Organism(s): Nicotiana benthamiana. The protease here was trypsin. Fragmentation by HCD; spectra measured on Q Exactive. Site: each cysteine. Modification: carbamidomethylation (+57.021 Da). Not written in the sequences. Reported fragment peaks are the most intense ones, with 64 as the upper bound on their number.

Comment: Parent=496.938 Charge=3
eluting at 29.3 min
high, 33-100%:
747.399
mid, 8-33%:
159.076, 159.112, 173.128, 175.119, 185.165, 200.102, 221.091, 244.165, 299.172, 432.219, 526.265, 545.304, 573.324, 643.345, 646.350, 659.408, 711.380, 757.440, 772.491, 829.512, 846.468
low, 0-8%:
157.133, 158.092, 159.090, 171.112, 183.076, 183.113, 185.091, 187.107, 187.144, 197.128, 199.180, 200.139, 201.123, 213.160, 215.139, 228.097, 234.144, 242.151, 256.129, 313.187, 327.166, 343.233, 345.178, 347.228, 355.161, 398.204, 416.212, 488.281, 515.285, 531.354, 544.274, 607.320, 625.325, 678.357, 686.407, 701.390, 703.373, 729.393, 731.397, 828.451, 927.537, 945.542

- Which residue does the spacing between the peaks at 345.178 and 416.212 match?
  The spacing comes out at 71.034. That corresponds to alanine (A), residue mass 71.037.

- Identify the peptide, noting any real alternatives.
  1. ASSVAQVVTTLQER (high, 99%)

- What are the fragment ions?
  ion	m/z
y1-NH3	158.092
b2	159.076
int. SV-CO	159.112
int. VA	171.112
int. VT-CO	173.128
y1	175.119
int. VT-H2O	183.113
int. SV	187.107
int. TL-CO	187.144
int. TL-H2O	197.128
int. AQ	200.102
int. VT	201.123
int. TL	215.139
b3-H2O	228.097
int. LQ	242.151
int. VAQ	299.172
b4-H2O	327.166
b4	345.178
b5-H2O	398.204
b5	416.212
y3	432.219
b6-H2O	526.265
b6	544.274
y4	545.304
b7-H2O	625.325
b7	643.345
y5	646.350
y6-H2O	729.393
y6	747.399
y7-H2O	828.451
y7	846.468
y8-H2O	927.537
y8	945.542
Likely also present: YGLGAAILSK (2+), giving b2 221.091, y2 234.144, y3 347.228, y5 531.354, y7 659.408, y8 772.491, y9 829.512